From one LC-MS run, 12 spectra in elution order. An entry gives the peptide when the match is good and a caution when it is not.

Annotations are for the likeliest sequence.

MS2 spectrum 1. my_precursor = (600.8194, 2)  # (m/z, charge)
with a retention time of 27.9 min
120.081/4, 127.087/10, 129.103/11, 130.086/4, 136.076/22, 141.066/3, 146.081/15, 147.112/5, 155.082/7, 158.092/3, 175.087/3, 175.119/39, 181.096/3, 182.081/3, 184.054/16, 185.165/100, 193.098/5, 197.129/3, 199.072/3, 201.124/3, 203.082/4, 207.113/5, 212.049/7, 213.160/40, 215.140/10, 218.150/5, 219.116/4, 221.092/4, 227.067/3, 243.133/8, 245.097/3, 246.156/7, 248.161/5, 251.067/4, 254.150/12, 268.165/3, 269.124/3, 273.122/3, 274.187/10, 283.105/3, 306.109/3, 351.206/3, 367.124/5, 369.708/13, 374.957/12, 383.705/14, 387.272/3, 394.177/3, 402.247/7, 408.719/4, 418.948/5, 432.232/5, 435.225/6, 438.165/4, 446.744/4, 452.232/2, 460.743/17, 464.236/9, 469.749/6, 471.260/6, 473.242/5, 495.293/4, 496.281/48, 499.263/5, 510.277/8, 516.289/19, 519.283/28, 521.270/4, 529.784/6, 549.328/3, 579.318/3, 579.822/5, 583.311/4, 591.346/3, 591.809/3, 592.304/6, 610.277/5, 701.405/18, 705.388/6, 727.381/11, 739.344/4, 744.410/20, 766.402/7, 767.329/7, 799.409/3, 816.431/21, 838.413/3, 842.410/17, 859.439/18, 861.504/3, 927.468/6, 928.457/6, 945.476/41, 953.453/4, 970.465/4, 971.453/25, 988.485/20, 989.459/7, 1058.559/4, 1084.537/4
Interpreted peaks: -
Leading candidate: no confident match

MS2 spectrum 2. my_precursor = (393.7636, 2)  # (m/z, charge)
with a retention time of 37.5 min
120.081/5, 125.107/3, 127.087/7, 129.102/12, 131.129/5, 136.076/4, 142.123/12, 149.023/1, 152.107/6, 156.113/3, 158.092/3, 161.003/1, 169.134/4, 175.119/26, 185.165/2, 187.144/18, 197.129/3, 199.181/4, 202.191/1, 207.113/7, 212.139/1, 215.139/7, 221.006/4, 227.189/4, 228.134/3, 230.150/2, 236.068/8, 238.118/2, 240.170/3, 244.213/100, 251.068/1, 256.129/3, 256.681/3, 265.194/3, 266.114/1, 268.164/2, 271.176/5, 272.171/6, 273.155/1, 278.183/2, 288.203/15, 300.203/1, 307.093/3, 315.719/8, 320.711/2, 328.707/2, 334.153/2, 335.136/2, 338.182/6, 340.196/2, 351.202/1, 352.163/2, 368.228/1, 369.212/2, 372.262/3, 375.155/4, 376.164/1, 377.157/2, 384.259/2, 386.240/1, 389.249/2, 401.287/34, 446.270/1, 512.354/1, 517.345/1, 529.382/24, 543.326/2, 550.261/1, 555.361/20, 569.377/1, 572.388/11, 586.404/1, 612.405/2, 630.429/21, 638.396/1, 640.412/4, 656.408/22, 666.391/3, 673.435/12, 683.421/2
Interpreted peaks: y1-NH3 (158.092); y1 (175.119); y6-NH3 2+ (328.707); y3 (389.249); y4 (517.345); b6 (612.405); y6-NH3 (656.408); y6 (673.435)
Leading candidate: IGVKLTR (low); else LSGLKLR (very low)

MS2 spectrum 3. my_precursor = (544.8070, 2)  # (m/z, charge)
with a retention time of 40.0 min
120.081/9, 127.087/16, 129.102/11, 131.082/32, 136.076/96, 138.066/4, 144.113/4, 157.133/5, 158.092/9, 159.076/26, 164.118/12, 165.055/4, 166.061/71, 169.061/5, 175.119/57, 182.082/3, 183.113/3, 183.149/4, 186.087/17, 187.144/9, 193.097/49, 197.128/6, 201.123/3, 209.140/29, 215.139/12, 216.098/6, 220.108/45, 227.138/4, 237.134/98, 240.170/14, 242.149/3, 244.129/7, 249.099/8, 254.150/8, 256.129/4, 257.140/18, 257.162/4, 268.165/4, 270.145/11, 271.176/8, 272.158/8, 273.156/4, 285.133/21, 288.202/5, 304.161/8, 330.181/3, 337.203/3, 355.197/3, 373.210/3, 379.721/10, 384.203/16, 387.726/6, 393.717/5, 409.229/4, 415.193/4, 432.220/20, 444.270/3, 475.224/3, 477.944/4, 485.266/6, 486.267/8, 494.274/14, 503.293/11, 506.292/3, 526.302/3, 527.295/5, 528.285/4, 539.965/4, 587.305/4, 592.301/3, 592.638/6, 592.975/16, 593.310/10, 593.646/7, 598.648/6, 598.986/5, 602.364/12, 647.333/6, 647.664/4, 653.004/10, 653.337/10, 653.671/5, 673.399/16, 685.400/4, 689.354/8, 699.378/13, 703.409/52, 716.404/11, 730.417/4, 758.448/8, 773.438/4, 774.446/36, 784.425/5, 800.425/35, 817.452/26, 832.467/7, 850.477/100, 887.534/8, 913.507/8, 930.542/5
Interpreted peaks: a2 (131.082); y1-NH3 (158.092); b2 (159.076); y1 (175.119); b3-H2O (254.150); b3 (272.158); y4 2+ (273.156); y2 (304.161); b4-H2O (355.197); b4 (373.210); y6 2+ (409.229); y3-NH3 (415.193); y3 (432.220); b5-H2O (526.302); y4-H2O (527.295); y5-NH3 (699.378); y5 (716.404); y6-NH3 (800.425); y6 (817.452); y7-NH3 (913.507); y7 (930.542)
Leading candidate: SAITK(carb)LQER (high)
Calculated mass: 1087.5986 Da
Matched intensity: 21%
Protein match: Nuclear pore protein (PTSG_11587, F2TWJ9)

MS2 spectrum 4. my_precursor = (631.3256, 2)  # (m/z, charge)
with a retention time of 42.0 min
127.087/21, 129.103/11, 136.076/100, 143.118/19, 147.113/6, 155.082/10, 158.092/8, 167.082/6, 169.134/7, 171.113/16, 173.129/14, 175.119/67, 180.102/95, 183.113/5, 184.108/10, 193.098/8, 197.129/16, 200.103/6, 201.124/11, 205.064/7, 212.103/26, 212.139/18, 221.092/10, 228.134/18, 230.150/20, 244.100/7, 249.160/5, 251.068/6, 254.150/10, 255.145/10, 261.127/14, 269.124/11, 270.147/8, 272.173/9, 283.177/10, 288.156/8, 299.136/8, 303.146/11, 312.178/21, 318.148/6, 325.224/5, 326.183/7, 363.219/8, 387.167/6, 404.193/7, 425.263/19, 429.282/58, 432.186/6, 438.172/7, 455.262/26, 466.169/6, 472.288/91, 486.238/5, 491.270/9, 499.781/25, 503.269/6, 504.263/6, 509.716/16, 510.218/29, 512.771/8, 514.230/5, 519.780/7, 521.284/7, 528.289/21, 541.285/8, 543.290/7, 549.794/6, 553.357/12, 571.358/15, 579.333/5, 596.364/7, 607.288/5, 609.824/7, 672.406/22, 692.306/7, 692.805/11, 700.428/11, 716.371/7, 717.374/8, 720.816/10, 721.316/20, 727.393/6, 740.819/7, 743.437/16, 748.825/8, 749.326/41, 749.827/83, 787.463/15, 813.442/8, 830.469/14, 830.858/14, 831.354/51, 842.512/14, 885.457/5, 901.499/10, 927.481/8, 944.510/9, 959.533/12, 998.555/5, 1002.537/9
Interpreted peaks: immonium Y (136.076); y1-NH3 (158.092); y1 (175.119); a2 (193.098); b2 (221.092); int(GPN) (269.124); int(PNS) (299.136); y2 (312.178); b3 (318.148); a4 (404.193); y3 (425.263); b4 (432.186); y8-NH3 2+ (512.771); y8 2+ (521.284); y9-NH3 2+ (541.285); y9 2+ (549.794); y4-NH3 (579.333); y4 (596.364); y5 (743.437); y6-NH3 (813.442); y6 (830.469); y7-NH3 (927.481); y7 (944.510)
Leading candidate: YGPNSFK(carb)LHR (high)
Calculated mass: 1260.6364 Da
Matched intensity: 23%
Protein match: ABC transporter ABCE1 (PTSG_08465, F2UJS2)

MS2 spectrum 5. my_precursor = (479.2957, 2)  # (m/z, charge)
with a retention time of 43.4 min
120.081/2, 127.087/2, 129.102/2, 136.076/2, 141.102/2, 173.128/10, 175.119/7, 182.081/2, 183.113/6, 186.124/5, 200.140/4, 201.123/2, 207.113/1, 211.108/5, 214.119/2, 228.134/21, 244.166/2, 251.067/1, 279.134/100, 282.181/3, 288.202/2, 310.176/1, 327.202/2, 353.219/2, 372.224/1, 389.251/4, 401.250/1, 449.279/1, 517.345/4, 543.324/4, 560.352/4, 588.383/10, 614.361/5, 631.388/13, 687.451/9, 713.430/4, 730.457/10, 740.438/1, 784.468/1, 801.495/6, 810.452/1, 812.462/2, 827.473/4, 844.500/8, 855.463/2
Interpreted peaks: y1 (175.119); a2 (200.140); b2-NH3 (211.108); b2 (228.134); y2 (288.202); b3-NH3 (310.176); b3 (327.202); y3-NH3 (372.224); y3 (389.251); y4-NH3 (543.324); y4 (560.352); y5-NH3 (614.361); y5 (631.388); y6-NH3 (713.430); y6 (730.457); y7-NH3 (827.473); y7 (844.500)
Leading candidate: INVAK(carb)TLR (high)
Calculated mass: 956.5767 Da
Matched intensity: 35%
Protein match: Phosphatase 2A regulatory subunit A beta isoform (PTSG_00513, F2TWP1)

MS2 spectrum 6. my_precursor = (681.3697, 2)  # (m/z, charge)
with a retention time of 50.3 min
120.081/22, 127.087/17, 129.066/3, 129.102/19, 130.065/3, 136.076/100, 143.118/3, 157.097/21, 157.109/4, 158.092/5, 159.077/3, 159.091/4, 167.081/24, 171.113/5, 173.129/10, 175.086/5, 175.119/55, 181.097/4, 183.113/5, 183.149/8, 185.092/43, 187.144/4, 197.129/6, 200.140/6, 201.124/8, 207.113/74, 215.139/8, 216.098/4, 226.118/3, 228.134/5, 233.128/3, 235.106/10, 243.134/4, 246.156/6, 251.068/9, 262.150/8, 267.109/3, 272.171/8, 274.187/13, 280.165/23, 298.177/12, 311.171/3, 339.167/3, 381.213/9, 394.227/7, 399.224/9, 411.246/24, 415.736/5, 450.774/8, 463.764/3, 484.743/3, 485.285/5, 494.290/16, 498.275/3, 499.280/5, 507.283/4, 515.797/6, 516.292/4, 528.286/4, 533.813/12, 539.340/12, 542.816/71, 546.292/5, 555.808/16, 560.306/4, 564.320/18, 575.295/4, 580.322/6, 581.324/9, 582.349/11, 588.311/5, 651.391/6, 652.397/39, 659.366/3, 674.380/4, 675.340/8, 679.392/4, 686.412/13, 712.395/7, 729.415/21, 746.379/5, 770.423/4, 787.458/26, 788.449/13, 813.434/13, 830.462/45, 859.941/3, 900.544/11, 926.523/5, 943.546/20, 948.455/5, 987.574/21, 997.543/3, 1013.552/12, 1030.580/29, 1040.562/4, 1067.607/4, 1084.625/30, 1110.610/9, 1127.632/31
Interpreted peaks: immonium F (120.081); immonium Y (136.076); int(PS-CO) (157.097); y1-H2O (157.109); y1-NH3 (158.092); int(PS-H2O) (167.081); int(SL-CO) (173.129); y1 (175.119); int(SL-H2O) (183.113); int(PS) (185.092); int(LT-CO) (187.144); int(LT-H2O) (197.129); int(SL) (201.124); a2 (207.113); int(LT) (215.139); b2 (235.106); y2 (274.187); int(PSL-H2O) (280.165); int(PSL) (298.177); int(PSLT) (399.224); y3 (411.246); y6 2+ (415.736); y7-NH3 2+ (463.764); y8-NH3 2+ (507.283); y8 2+ (515.797); int(PSLTF) (546.292); y9-NH3 2+ (555.808); y9 2+ (564.320); y4 (582.349); y5-NH3 (712.395); y5 (729.415); y6-NH3 (813.434); y6 (830.462); y7-NH3 (926.523); y7 (943.546); y8-NH3 (1013.552); y8 (1030.580); y9-NH3 (1110.610); y9 (1127.632)
Leading candidate: AYPSLTFK(carb)HVR (high)
Calculated mass: 1360.7252 Da
Matched intensity: 58%
Protein match: Uroporphyrinogen decarboxylase (PTSG_12432, F2UCL6)

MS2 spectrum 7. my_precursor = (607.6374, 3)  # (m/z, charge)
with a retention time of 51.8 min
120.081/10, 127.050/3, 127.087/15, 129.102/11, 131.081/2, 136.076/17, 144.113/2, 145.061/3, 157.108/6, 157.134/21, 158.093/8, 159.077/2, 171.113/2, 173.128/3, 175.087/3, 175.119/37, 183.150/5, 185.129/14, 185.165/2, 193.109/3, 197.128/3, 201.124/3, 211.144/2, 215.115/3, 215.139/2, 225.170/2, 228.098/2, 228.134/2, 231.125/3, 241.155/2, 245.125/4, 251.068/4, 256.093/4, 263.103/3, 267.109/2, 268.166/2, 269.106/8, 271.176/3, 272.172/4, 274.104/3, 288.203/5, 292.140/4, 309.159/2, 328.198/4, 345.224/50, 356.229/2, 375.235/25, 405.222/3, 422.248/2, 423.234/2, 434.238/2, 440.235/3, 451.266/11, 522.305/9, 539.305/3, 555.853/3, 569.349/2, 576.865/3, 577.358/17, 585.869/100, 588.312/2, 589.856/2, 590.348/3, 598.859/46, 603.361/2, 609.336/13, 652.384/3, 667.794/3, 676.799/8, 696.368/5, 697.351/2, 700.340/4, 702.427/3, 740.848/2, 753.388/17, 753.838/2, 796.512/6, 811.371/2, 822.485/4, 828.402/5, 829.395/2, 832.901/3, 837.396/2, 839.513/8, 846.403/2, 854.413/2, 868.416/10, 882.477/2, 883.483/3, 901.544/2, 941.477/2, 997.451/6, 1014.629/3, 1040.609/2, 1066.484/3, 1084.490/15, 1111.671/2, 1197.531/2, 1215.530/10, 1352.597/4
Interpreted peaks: immonium Y (136.076); y1-H2O (157.108); a2 (157.134); y1-NH3 (158.093); y1 (175.119); b2 (185.129); y2-NH3 (271.176); y2 (288.203); int(ALK(carb)) (356.229); int(LK(carb)H) (422.248); y3-NH3 (434.238); y3 (451.266); y4 (522.305); y5 (609.336); y12-H2O 2+ (667.794); y12 2+ (676.799); y6 (696.368); y7 (753.388); y13-NH3 2+ (753.838); y15 2+ (854.413); y8 (868.416); y9 (997.451); y10-H2O (1066.484); y10 (1084.490); y11-H2O (1197.531); y11 (1215.530); y12 (1352.597)
Leading candidate: IALK(carb)HMSEDGSSAYLR (high)
Calculated mass: 1819.8887 Da
Matched intensity: 34%
Protein match: Fascin (PTSG_05707, F2UAZ6)

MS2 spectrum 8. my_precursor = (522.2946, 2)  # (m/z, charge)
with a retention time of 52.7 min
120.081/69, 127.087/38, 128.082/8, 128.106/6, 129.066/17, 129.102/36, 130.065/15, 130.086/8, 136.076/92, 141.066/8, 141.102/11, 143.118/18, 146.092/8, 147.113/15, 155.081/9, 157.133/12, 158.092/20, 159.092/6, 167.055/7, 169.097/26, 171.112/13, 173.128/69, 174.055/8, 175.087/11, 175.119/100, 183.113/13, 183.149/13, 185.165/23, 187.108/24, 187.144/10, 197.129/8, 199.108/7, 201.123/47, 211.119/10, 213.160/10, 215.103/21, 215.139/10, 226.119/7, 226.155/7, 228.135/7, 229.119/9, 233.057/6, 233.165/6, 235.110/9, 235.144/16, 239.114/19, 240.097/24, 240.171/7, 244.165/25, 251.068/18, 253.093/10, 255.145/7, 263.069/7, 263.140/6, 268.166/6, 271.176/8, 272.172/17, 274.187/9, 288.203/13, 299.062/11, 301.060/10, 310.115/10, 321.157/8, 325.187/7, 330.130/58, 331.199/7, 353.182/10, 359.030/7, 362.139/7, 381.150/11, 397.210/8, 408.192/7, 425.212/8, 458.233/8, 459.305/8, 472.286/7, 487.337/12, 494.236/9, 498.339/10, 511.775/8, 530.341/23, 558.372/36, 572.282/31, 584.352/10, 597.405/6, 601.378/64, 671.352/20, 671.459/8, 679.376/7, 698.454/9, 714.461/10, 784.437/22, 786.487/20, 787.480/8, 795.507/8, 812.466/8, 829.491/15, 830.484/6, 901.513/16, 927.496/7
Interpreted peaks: y1-NH3 (158.092); y1 (175.119); a2 (187.108); b2 (215.103); y2-NH3 (271.176); y2 (288.203); b3 (330.130); y3 (459.305); y4 (530.341); y5-NH3 (584.352); y5 (601.378); y6 (714.461); y7-NH3 (812.466); y7 (829.491); y8-NH3 (927.496)
Leading candidate: VDDIAAK(carb)LR (high)
Calculated mass: 1042.5771 Da
Matched intensity: 24%
Protein match: Dynamin N-terminal domain-containing protein (PTSG_04903, F2U8Y6)

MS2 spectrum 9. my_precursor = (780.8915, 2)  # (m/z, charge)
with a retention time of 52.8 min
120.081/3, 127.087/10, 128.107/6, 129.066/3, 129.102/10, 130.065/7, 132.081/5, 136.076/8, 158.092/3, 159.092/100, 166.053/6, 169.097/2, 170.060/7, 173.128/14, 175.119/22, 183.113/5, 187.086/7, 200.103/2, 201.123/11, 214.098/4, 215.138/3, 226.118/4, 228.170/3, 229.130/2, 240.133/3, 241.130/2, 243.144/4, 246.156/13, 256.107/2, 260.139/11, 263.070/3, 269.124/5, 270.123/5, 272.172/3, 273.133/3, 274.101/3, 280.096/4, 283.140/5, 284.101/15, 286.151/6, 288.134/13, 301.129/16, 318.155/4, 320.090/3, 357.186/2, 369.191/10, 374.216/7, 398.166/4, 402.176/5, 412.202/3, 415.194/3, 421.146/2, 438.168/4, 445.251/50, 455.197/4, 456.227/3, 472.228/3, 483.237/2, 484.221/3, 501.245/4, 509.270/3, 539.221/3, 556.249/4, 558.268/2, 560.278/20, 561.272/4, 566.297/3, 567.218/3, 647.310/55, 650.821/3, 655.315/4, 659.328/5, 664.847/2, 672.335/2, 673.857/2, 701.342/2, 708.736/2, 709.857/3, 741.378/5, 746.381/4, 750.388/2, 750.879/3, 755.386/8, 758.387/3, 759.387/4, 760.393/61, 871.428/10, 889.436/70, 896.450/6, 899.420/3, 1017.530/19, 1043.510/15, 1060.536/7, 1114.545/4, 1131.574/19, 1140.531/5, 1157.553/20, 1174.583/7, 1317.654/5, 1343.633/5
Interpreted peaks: -
Leading candidate: none found

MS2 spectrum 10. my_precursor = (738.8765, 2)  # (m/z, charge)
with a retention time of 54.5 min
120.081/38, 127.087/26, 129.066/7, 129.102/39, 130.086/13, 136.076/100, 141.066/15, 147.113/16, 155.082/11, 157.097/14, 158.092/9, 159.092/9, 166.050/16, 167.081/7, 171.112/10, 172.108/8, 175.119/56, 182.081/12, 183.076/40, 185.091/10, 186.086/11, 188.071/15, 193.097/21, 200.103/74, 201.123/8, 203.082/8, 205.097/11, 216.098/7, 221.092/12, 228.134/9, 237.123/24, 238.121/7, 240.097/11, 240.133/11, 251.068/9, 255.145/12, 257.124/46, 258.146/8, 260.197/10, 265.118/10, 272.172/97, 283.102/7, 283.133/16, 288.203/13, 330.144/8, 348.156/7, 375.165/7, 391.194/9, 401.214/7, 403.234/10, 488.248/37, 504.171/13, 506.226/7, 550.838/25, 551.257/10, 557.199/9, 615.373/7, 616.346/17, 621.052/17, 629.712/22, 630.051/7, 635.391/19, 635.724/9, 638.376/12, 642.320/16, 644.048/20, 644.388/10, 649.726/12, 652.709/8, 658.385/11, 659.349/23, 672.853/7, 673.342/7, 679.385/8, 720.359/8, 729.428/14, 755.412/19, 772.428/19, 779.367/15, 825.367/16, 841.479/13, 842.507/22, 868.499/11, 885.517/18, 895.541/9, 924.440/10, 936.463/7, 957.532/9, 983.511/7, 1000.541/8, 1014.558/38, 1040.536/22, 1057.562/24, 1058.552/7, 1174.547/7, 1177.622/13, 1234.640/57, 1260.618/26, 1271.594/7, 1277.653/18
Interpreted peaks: immonium Y (136.076); y1-NH3 (158.092); a2 (172.108); y1 (175.119); b2-NH3 (183.076); int(QG) (186.086); int(GY-CO) (193.097); b2 (200.103); int(GY) (221.092); b3-NH3 (240.097); y2-NH3 (255.145); b3 (257.124); y2 (272.172); y3 (401.214); y4 (488.248); y5-NH3 (642.320); y5 (659.349); y6-NH3 (755.412); y6 (772.428); y7 (885.517); y8-NH3 (983.511); y8 (1000.541); y9-NH3 (1040.536); y9 (1057.562); y11-NH3 (1260.618); y11 (1277.653)
Leading candidate: AQGYGDLLK(carb)SEPR (high)
Calculated mass: 1475.7369 Da
Matched intensity: 43%
Protein match: Serine/threonine protein kinase (PTSG_07039, F2UDV6)

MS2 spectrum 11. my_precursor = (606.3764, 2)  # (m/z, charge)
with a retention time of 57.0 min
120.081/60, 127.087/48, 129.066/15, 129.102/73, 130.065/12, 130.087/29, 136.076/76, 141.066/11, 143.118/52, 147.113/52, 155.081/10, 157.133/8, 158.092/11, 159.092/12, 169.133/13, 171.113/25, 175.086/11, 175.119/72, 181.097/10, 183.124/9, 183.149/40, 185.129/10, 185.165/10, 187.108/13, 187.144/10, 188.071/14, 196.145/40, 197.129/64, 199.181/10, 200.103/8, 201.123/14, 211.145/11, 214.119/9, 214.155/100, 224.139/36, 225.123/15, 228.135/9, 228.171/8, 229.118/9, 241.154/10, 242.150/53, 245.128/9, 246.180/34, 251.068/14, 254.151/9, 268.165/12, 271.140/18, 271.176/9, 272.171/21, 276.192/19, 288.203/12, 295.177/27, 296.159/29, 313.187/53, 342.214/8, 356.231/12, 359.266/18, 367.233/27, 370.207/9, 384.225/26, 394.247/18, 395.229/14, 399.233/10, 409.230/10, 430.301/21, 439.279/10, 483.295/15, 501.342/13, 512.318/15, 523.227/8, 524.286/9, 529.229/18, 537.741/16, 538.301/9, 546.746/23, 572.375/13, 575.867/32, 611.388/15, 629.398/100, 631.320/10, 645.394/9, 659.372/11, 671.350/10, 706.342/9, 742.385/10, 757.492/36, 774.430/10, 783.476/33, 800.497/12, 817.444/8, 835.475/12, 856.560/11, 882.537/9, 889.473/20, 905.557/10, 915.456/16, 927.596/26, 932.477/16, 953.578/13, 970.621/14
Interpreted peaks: y1-H2O (129.102); y1-NH3 (130.087); y1 (147.113); int(GAA) (200.103); int(AAA) (214.119); a2 (214.155); b2-H2O (224.139); b2-NH3 (225.123); y2-H2O (228.171); b2 (242.150); y2 (246.180); int(GAAA) (271.140); b3-H2O (295.177); b3-NH3 (296.159); b3 (313.187); int(AVK(carb)) (342.214); y3 (359.266); b4-H2O (394.247); b4-NH3 (395.229); int(AVK(carb)G) (399.233); y4 (430.301); y5 (501.342); y6 (572.375); y7 (629.398); y8-NH3 (783.476); y8 (800.497); b9-H2O (835.475); y9-NH3 (882.537); y10-NH3 (953.578); y10 (970.621)
Leading candidate: QLAVK(carb)GAAALVK (high)
Calculated mass: 1210.7398 Da
Matched intensity: 40%
Protein match: Uncharacterized protein (PTSG_06936, F2UF84)

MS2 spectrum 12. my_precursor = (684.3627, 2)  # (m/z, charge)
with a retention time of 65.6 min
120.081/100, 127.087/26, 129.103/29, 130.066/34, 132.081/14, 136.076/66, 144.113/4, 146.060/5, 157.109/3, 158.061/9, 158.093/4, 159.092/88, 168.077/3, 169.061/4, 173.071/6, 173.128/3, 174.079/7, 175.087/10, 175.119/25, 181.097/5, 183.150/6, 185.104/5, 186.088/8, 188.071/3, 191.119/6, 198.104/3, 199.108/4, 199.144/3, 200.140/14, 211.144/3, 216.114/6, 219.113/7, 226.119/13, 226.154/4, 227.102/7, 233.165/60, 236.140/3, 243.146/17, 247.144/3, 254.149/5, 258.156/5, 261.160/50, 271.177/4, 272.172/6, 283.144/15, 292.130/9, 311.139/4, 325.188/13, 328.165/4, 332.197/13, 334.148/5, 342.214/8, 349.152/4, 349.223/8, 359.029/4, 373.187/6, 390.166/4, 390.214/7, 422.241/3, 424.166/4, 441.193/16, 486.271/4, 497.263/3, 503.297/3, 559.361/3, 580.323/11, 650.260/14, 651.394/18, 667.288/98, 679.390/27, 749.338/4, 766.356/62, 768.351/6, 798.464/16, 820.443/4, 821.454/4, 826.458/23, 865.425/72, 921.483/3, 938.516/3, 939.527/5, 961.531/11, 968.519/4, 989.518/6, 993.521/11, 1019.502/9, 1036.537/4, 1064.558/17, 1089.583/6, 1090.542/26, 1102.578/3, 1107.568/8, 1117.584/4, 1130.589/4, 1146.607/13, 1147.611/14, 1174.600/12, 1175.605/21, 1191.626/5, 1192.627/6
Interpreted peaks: immonium F (120.081); immonium Y (136.076); y1-H2O (157.109); y1-NH3 (158.093); y1 (175.119); int(FA-CO) (191.119); int(PE-CO) (199.108); int(VV) (199.144); int(FA) (219.113); int(PE) (227.102); a2 (233.165); int(AK[+43.0058]) (243.146); b2 (261.160); int(K[+43.0058]V) (271.177); b3 (332.197); y5 2+ (334.148); b6-H2O 2+ (342.214); int(PEY) (390.166); int(FAK[+43.0058]) (390.214); y3-NH3 (424.166); y3 (441.193); b4-NH3 (486.271); b4 (503.297); y5-NH3 (650.260); y5 (667.288); y6 (766.356); y7 (865.425); y8-NH3 (1019.502); y9-NH3 (1090.542); y9 (1107.568)
Leading candidate: LFAK[+43.0058]VVPEYCR (low)

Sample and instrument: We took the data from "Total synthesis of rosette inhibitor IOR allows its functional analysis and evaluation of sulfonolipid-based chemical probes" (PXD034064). Cleaved with trypsin.